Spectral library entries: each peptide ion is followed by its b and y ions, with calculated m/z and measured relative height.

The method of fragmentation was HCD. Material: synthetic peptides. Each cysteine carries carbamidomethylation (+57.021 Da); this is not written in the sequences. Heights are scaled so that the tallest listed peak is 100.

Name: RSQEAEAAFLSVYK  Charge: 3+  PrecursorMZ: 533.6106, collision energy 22
147.11 10 y1
244.14 2 b2
251.12 7 b4 2+
286.64 20 b5 2+
305.18 2 y5 2+
310.18 11 y2
351.16 35 b6 2+
372.20 5 b3
378.72 26 y6 2+
386.68 60 b7 2+
409.24 6 y3
414.24 12 y7 2+
422.20 37 b8 2+
449.76 11 y8 2+
495.74 18 b9 2+
496.28 55 y4
501.24 35 b4
514.28 11 y9 2+
549.80 1 y10 2+
552.28 10 b10 2+
572.28 37 b5
595.79 5 b11 2+
609.36 62 y5
678.35 4 y12 2+
701.32 69 b6
756.43 100 y6
772.36 55 b7
827.47 56 y7
843.40 43 b8
898.50 35 y8
990.46 12 b9
1027.55 13 y9
1098.58 1 y10

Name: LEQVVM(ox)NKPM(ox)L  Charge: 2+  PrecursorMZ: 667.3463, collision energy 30
243.13 49 b2
279.14 3 y2
371.19 100 b3
376.19 49 y3
383.19 6 y6 2+
432.72 16 y7 2+
470.26 29 b4
482.25 2 y8 2+
504.29 17 y4
528.28 3 b9 2+
546.28 17 y9 2+
569.33 6 b5
610.80 3 y10 2+
618.33 29 y5
716.36 6 b6
765.36 64 y6
864.43 87 y7
963.50 42 y8
1091.56 17 y9
1220.60 2 y10

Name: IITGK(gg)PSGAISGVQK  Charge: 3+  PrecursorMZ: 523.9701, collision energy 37
147.11 6 y1
227.18 18 b2
275.17 13 y2
328.22 2 b3
374.24 5 y3
431.26 18 y4
472.26 7 y10 2+
518.29 50 y5
593.33 5 y11 2+
631.38 15 y6
702.41 6 y7
759.44 16 y8
846.47 16 y9
939.53 1 b9
943.52 100 y10

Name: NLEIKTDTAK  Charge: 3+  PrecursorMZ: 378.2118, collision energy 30
147.11 49 y1
218.15 25 y2
319.20 46 y3
332.19 7 y6 2+
388.73 6 y7 2+
434.22 30 y4
453.25 2 y8 2+
509.79 8 y9 2+
535.27 100 y5
663.37 17 y6
699.40 2 b6
776.45 9 y7
905.49 3 y8

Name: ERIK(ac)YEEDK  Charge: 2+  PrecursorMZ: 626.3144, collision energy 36
147.11 79 y1
262.14 100 y2
285.17 9 b4 2+
286.15 22 b2
366.71 2 b5 2+
391.18 17 y3
399.24 12 b3
520.22 9 y4
561.79 16 y8 2+
569.34 62 b4
683.29 20 y5
732.40 53 b5
853.39 11 y6
861.45 93 b6
966.48 7 y7
990.49 63 b7
1105.52 95 b8

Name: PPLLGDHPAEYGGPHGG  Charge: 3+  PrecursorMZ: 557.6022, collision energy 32
133.06 29 y2
195.11 8 b2
270.12 8 y3
308.20 9 b3
365.70 32 b7 2+
367.17 9 y4
414.22 8 b8 2+
421.28 9 b4
424.19 8 y5
449.74 22 b9 2+
471.21 96 y10 2+
478.30 4 b5
481.22 18 y6
514.26 25 b10 2+
539.74 10 y11 2+
593.33 44 b6
624.31 9 b12 2+
644.28 49 y7
652.82 31 b13 2+
682.30 74 y14 2+
701.34 4 b14 2+
730.39 89 b7
738.85 45 y15 2+
773.32 53 y8
787.37 100 y16 2+
844.36 47 y9
941.41 65 y10
1078.47 5 y11
1250.52 6 y13